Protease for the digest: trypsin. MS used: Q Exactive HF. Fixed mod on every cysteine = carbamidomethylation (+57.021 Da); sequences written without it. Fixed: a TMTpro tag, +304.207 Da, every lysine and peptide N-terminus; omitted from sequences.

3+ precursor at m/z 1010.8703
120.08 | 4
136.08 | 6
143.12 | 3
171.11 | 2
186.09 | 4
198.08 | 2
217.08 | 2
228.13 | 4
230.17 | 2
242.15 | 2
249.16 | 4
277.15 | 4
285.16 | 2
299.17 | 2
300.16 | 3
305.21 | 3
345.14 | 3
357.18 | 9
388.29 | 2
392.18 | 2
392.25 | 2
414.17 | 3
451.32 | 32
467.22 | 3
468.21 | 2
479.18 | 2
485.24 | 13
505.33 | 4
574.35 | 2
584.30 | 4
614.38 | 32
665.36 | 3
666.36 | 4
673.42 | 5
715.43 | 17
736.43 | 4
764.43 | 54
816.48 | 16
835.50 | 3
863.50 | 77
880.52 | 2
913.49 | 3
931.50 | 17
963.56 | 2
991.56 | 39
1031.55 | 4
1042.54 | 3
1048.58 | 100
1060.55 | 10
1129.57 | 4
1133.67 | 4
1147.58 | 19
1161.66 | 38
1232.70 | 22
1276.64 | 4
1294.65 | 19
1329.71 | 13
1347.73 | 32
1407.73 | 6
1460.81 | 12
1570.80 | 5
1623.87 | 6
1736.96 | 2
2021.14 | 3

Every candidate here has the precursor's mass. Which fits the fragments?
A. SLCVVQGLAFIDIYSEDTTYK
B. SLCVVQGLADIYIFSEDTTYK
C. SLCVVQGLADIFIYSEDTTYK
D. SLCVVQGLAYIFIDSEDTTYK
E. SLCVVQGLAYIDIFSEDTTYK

Final answer: B, SLCVVQGLADIYIFSEDTTYK. Per candidate, the matched b and y ions number 16 for A, 23 for B, 19 for C, 16 for D and 20 for E.

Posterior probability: 99%
Interpreted peaks:
m/z 1048.58: b7
m/z 863.50: b5
m/z 764.43: b4
m/z 991.56: b6
m/z 1161.66: b8
m/z 451.32: y1
m/z 614.38: y2
m/z 1347.73: b10
m/z 1232.70: b9
m/z 1294.65: y8
m/z 1147.58: y7
m/z 715.43: y3
m/z 931.50: y5
m/z 816.48: y4
m/z 1329.71: b10-18
m/z 1460.81: b11
m/z 1060.55: y6
m/z 357.18: internal GLAD
m/z 136.08: Imm-Y
m/z 1623.87: b12
m/z 1407.73: y9
m/z 1570.80: y10
m/z 277.15: internal IY
m/z 1276.64: y8-18
m/z 736.43: a4
m/z 505.33: b2
m/z 1031.55: b7-17
m/z 120.08: Imm-F
m/z 1129.57: y7-18
m/z 249.16: internal IY-28
m/z 1133.67: a8
m/z 228.13: internal VQ
m/z 186.09: internal QG
m/z 835.50: a5
m/z 300.16: internal LAD
m/z 305.21: tag ion
m/z 913.49: y5-18
m/z 1042.54: y6-18
m/z 143.12: internal GL-28
m/z 665.36: b3
m/z 285.16: internal VQG
m/z 392.25: b1
m/z 171.11: internal GL
m/z 479.18: internal FSED
m/z 299.17: internal QGL
m/z 963.56: a6
m/z 1736.96: b13
m/z 217.08: internal SE
m/z 242.15: internal GLA
m/z 392.18: internal DIY